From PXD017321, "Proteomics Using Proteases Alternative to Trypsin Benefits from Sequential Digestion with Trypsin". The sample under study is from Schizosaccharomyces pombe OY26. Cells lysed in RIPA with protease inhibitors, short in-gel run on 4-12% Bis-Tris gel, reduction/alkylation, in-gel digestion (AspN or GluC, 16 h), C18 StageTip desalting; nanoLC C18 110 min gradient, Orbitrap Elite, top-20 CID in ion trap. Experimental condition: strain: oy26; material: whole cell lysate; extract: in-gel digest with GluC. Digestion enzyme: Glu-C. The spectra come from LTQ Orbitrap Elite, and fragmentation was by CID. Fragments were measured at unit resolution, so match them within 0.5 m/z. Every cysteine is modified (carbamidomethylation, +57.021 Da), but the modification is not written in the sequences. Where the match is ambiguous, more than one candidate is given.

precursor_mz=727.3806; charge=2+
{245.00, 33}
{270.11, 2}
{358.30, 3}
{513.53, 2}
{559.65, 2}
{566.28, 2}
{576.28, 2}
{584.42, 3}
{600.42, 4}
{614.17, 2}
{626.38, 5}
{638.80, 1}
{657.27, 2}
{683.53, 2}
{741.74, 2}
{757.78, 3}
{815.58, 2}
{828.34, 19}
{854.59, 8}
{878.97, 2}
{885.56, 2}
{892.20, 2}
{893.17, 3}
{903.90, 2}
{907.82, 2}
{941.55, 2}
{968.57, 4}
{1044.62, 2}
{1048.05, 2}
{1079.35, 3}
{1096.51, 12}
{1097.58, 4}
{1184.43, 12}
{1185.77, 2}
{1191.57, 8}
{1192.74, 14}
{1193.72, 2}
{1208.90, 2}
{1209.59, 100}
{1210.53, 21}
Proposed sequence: AVVDQIDLNGALPE
Assignment confidence: 99%
Modifications: none; Calculated monoisotopic mass: 1452.7460 Da; Explained intensity: 84%; Bond coverage: 7 of 13; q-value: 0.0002; Protein: Probable eukaryotic translation initiation factor 2 subunit beta (tif212, P56329); Protein's organism: Schizosaccharomyces pombe
Labelled peaks: [(1209.59, "b12"), (245.00, "y2"), (1210.53, "b12 iso1"), (828.34, "y8"), (1192.74, "b12-NH3"), (1184.43, "y11"), (1096.51, "b11"), (854.59, "b8"), (1191.57, "b12-H2O"), (626.38, "b6"), (600.42, "y6"), (968.57, "b9"), (1097.58, "b11 iso1"), (358.30, "y3"), (941.55, "y9"), (1193.72, "b12-NH3 iso1")]